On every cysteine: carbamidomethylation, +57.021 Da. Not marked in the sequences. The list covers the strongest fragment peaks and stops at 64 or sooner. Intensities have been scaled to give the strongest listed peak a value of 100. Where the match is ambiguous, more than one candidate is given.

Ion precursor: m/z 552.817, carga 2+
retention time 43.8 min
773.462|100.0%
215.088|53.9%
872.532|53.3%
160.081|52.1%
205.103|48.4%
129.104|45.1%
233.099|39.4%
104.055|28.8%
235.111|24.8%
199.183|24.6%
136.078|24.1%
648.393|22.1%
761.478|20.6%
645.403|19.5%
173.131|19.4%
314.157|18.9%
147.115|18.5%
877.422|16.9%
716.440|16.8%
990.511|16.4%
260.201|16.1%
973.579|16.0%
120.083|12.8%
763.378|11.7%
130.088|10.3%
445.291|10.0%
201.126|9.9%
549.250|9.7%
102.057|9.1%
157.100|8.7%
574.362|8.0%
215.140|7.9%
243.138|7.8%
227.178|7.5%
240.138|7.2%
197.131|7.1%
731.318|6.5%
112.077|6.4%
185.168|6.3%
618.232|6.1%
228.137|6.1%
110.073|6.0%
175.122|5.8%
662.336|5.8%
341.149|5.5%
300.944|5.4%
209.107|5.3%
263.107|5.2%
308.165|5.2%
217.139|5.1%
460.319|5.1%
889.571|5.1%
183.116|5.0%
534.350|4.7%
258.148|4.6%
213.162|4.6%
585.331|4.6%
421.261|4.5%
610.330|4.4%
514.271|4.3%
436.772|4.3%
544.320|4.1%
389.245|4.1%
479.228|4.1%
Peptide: MTVGAANSLLK
Certainty: very strong
Modified residues: none; Molecular formula: C47H85N13O15S; Theoretical neutral mass: 1103.6009 Da; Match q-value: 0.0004; Measured neutral mass: 1103.619 Da; Order taken from the database: S8-L9
Identified fragments:
  104.055 immonium M
  129.104 y1-H2O
  130.088 y1-NH3
  147.115 y1
  157.100 internal VG
  173.131 internal TV-CO
  183.116 internal TV-H2O
  199.183 internal LL-CO
  201.126 internal TV
  205.103 a2
  215.088 b2-H2O
  227.178 internal LL
  228.137 internal VGA
  233.099 b2
  240.138 internal TVG-H2O
  258.148 internal TVG
  260.201 y2
  314.157 b3-H2O
  436.772 y9^2
  460.319 y4
  574.362 y5
  645.403 y6
  716.440 y7
  773.462 y8
  872.532 y9
  973.579 y10

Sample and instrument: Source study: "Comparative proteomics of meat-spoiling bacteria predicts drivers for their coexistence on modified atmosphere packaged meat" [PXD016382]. The peptides come from proteins digested with trypsin. MS2 spectra: HCD, acquired on Q Exactive HF-X.